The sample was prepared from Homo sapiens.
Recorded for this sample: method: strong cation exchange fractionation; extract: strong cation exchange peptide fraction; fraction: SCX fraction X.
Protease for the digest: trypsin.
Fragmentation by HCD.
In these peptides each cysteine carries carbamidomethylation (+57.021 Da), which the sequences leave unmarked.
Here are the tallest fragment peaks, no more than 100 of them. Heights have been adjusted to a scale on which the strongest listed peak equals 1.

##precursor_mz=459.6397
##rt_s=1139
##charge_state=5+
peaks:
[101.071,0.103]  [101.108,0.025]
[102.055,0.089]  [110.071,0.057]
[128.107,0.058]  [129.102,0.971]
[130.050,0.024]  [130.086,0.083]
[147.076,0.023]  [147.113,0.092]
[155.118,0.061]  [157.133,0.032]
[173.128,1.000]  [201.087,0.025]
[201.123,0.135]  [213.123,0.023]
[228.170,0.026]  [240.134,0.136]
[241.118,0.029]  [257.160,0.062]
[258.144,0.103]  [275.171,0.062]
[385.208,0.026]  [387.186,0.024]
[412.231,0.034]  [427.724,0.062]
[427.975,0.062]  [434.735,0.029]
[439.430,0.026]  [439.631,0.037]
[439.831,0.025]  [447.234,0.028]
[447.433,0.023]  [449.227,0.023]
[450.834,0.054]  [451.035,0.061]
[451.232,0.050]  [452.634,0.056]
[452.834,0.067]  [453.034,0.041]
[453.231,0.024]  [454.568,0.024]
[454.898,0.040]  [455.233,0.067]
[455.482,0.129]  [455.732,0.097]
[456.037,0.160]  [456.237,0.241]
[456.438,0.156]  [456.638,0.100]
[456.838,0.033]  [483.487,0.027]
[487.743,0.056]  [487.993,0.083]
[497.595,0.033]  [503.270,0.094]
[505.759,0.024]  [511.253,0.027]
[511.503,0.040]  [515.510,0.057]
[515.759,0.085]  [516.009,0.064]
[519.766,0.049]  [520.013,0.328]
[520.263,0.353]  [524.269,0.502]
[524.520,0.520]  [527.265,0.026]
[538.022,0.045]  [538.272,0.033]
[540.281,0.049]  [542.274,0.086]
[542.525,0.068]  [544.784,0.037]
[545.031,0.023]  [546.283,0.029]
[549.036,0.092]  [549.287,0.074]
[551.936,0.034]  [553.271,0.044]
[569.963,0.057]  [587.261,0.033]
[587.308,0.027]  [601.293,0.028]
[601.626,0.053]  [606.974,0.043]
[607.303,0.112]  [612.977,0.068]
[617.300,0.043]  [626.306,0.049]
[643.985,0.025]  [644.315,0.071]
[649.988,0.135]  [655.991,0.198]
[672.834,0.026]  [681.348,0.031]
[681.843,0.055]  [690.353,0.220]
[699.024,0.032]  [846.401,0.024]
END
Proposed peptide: TVKEEAEKPEREAKEQHQK (near certain)
Formula: C96H160N30O35
Intensity explained: 48%
Organism: Homo sapiens
Neutral mass: 2293.162 Da
Residues the ladder does not order: P9-E10, R11-E12, A13-Q16
Peak identities: a2 173.128, y1-H2O 129.102, prec-NH3 5+ 456.237, y11 2+ 690.353, y16 3+ 655.991, prec-H2O 5+ 456.037, prec-NH3 5+ M+1 456.438, b2 201.123, imm(Q) 101.071, y2-NH3 258.144, prec-NH3 5+ M+2 456.638, y12 3+ 503.270, y1 147.113, imm(E) 102.055, y1-NH3 130.086, y15 3+ 612.977, y2-H2O 257.160, y2 275.171, imm(H) 110.071, y14 3+ 569.963, y11-NH3 2+ 681.843, y18 5+ M+1 439.631, y3 412.231, prec-NH3 5+ M+3 456.838, y11-H2O 2+ 681.348, y13 3+ 546.283, y7 2+ 434.735, b5 587.308, y18 5+ 439.430, y9 3+ 385.208, y18 5+ M+2 439.831, imm(K) 101.108, int KEE 387.186